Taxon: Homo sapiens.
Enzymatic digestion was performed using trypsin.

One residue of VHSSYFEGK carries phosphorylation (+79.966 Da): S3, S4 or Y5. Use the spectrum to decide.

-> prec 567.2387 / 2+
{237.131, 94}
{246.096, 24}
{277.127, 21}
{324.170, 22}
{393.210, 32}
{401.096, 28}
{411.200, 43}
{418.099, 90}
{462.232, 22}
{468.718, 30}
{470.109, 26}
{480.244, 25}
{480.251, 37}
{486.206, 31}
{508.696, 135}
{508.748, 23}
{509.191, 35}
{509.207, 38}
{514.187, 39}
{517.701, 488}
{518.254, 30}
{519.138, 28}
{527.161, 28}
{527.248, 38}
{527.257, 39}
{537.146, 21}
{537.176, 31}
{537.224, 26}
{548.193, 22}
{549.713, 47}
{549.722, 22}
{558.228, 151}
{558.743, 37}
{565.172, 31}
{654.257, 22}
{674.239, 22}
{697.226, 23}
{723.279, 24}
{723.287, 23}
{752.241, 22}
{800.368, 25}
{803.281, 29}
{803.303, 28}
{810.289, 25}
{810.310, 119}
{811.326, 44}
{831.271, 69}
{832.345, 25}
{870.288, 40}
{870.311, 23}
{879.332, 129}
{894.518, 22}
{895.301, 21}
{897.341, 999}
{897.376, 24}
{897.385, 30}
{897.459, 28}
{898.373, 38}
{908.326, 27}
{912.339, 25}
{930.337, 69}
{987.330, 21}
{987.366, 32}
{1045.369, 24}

Ion(s) b4 at 411.200 and y5 at 723.279: match for Y5, no match for S4. Looking at b4 at 411.200, y5 at 723.279 and y6 at 810.310, the match is with Y5, not with S3. The modified residue is Y5: VHSSY(+79.97)FEGK.

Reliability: almost certain, 99%
Fragment assignments:
480.244 y4
723.279 y5
810.310 y6
897.341 y7
517.701 y8²⁺
237.131 b2
324.170 b3
411.200 b4
930.337 b7
987.366 b8
462.232 y4-H2O
879.332 y7-H2O
508.696 y8-H2O²⁺
509.191 y8-NH3²⁺
912.339 b7-H2O
518.254 precursor-H3PO4²⁺
558.228 precursor-H2O²⁺
418.099 internal-SSY(+79.97)
565.172 internal-SSY(+79.97)F